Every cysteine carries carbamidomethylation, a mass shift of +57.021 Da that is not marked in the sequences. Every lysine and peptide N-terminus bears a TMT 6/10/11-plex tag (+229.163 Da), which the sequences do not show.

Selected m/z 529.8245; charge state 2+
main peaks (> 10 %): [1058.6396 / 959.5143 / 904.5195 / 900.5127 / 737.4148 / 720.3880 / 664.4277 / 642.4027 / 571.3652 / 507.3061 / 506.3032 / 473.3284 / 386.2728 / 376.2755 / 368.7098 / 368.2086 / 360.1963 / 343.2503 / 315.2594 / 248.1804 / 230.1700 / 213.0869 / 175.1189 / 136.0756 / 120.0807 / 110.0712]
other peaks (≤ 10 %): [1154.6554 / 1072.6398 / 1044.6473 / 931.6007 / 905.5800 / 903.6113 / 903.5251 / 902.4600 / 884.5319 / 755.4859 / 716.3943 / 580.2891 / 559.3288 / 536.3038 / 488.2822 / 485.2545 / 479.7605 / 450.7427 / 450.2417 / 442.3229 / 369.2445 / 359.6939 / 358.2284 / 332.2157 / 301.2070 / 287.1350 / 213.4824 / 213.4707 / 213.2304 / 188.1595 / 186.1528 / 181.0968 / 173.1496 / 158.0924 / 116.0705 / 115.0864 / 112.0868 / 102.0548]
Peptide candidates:
  LVEAIER (prob. 0.50)
  LVEALER (prob. 0.50)
Observed mass: 1057.634 Da
Peak identities, taking the likeliest candidate:
m/z 102.0548: immonium E
m/z 112.0868: immonium R-NH3
m/z 158.0924: y1-NH3+
m/z 175.1189: y1+
m/z 230.1700: tag ion
m/z 287.1350: y2-NH3+
m/z 315.2594: a1+
m/z 343.2503: b1+
m/z 442.3229: b2+
m/z 488.2822: y4+
m/z 571.3652: b3+
m/z 642.4027: b4+
m/z 716.3943: y6+
m/z 755.4859: b5+
m/z 884.5319: b6+
m/z 1058.6396: prec+

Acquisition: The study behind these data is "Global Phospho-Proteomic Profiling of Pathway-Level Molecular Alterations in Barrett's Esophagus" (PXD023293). The sample under study is from Homo sapiens. Sample conditions: material: esophageal biopsy; multiplexed: Barrett's esophagus, paired adjacent normal and non-Barrett's control biopsies. Protease: trypsin. The data come from Q Exactive HF-X. Processing: isotope clusters collapsed and converted to charge 1; other peaks left as measured.